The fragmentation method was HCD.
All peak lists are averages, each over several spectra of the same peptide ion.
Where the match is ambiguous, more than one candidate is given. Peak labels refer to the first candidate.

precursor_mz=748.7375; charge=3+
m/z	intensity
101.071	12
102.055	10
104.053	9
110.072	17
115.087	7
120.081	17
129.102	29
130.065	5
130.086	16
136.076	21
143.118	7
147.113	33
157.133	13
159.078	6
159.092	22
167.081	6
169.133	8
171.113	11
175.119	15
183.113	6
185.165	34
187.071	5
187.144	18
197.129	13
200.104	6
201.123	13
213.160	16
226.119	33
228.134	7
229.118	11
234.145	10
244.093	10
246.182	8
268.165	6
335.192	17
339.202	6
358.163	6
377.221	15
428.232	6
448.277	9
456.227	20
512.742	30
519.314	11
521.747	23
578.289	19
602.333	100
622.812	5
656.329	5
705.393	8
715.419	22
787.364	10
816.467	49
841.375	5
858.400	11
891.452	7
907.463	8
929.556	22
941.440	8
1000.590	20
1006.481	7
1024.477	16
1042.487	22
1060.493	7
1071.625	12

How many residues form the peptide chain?
21 residues in total.

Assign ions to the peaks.
147.11 = y1; 246.18 = y2; 377.22 = y3; 602.33 = y5; 715.42 = y6; 816.47 = y7; 929.56 = y8; 1000.59 = y9; 1071.63 = y10; 171.11 = b2; 656.33 = b6; 787.36 = b7; 858.40 = b8; 1060.49 = b10; 129.10 = y1-H2O; 130.09 = y1-NH3; 841.38 = b8-NH3; 941.44 = b9-H2O; 1042.49 = b10-H2O; 143.12 = a2; 226.12 = PQ internal; 228.13 = IN internal; 244.09 = NE internal; 339.20 = LPQ internal; 456.23 = PQMV internal; 101.07 = Imm-Q; 102.06 = Imm-E; 104.05 = Imm-M

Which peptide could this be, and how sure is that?
LGINEEMATTLAALTLPQMVK
Estimated confidence: almost certain

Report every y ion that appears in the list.
y1, y2, y3, y5, y6, y7, y8, y9 and y10.

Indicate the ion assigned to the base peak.
Assignment for m/z 602.333: y5, i.e. the last 5 residues (PQMVK), charge 1+.

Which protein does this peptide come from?
Flagellar transcriptional regulator FlhD (flhD, P0A8S9), residues 36 to 56.

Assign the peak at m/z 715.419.
m/z 715.419, ion y6, the last 6 residues (LPQMVK), charge 1+.